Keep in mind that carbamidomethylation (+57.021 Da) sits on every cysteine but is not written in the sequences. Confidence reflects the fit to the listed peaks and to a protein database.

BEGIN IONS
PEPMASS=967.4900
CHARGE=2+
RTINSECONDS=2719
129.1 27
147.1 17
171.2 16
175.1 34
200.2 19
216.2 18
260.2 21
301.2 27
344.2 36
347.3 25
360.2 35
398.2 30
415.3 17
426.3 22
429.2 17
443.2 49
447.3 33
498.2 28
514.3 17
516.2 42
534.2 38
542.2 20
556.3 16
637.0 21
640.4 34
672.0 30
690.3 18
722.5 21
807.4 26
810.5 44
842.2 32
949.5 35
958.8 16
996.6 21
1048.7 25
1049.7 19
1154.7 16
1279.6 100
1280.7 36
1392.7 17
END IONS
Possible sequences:
#1 SGAQVVLPADADGHAAGLER | 90%
Modified residues: none; Calculated mass: 1932.9654 Da; Precursor error: +0.0 ppm; Bonds covered: 9 of 19; Protein match: Thiamin pyrophosphokinase, catalytic domain protein (MSMEG_3748, A0QYQ8); Position in protein: 244-263; Organism: Mycolicibacterium smegmatis; Neutral mass: 1932.965 Da
Interpreted peaks: y13 = 1279.6, b5 = 443.2, y8 = 810.5, b4 = 344.2, y13 13C = 1280.7, y1 = 175.1, y13++ = 640.4, b5-NH3 = 426.3, y10 = 996.6, b6 = 542.2, b3 = 216.2, a5 = 415.3, y14 = 1392.7, a6 = 514.3, y11++ = 556.3, parent-H2O++ = 958.8

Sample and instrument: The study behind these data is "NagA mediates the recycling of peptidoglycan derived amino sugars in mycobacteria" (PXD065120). The material is from Mycolicibacterium smegmatis. Sample conditions: material: whole cells; medium: Middlebrook 7H9; time: mid-exponential phase (OD600 0.8); genotype: wild type. Digested with trypsin. The peptides were measured on Orbitrap Fusion. Low-resolution MS/MS; allow 0.5 m/z on fragment masses.